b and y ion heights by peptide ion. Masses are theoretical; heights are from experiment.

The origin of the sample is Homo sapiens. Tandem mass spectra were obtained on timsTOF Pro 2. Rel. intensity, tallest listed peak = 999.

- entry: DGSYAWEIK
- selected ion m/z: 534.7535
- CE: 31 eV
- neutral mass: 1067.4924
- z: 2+
m/z,I(rel),annotation
953.473,142,y8
896.451,278,y7
809.419,599,y6
809.310,116,b7
646.356,999,y5
575.319,171,y4
423.151,251,b4
389.239,159,y3
260.197,203,y2
260.088,169,b3

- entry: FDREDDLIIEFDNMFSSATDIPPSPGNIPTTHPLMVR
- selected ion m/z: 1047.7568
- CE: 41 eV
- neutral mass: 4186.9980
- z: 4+
m/z,I(rel),annotation
1512.682,659,b27 2+
1283.643,100,y24 2+
1238.055,310,b21 2+
1144.589,749,y22 2+
1101.073,769,y21 2+
1051.572,490,y9
1022.038,999,y19 2+
1004.468,539,b8
914.001,779,y17 2+
891.384,490,b7
857.459,799,y16 2+
559.280,739,b9 2+

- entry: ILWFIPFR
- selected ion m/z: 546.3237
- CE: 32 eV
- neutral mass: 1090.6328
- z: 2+
m/z,I(rel),annotation
978.556,457,y7
865.472,419,y6
679.393,390,y5
532.324,504,y4
419.240,999,y3

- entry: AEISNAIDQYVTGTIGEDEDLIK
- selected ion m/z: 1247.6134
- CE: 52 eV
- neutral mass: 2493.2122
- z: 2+
m/z,I(rel),annotation
1576.785,218,b15
1552.774,302,y14
1389.711,495,y13
1362.654,646,b13
1305.632,462,b12
1290.642,596,y12
1204.584,76,b11
1189.595,680,y11
1132.573,504,y10
1105.516,378,b10
1031.526,84,y9
942.453,730,b9
918.441,646,y8
861.420,672,y7
814.394,730,b8
732.377,680,y6
699.367,562,b7
617.350,495,y5
586.283,999,b6
515.246,839,b5
488.308,495,y4
401.203,554,b4
373.281,588,y3

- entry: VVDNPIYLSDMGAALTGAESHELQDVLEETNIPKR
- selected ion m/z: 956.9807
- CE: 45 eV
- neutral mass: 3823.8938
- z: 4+
m/z,I(rel),annotation
1412.693,793,y26 2+
1375.656,634,b13
1314.118,468,b25 2+
1313.706,373,y11
1289.659,896,y24 2+
1225.630,516,y22 2+
1198.679,270,y10
1190.111,999,y21 2+
1133.569,539,y20 2+
1099.611,531,y9
1083.045,555,y19 2+
1001.530,222,b9
986.527,809,y8
914.498,476,b8
857.484,761,y7
801.414,507,b7
777.928,919,y13 2+
728.441,896,y6
638.351,460,b6
599.843,880,y10 2+
525.267,293,b5
513.351,563,y4
493.767,619,y8 2+
428.214,674,b4
400.267,738,y3
314.171,674,b3

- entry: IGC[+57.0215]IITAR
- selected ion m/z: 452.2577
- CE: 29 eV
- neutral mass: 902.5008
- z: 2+
m/z,I(rel),annotation
790.424,999,y7
733.403,349,y6
573.372,726,y5
460.288,789,y4
347.204,475,y3
331.143,559,b3

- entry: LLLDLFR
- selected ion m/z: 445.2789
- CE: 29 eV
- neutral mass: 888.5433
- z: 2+
m/z,I(rel),annotation
776.466,513,y6
663.382,999,y5
550.298,704,y4
455.286,263,b4
435.271,149,y3
322.187,77,y2
227.175,281,b2

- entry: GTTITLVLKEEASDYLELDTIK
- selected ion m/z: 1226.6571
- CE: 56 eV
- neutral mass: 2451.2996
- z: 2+
m/z,I(rel),annotation
1525.727,675,y13
1196.604,610,y10
799.492,558,b8
718.398,272,y6
686.408,376,b7
589.356,999,y5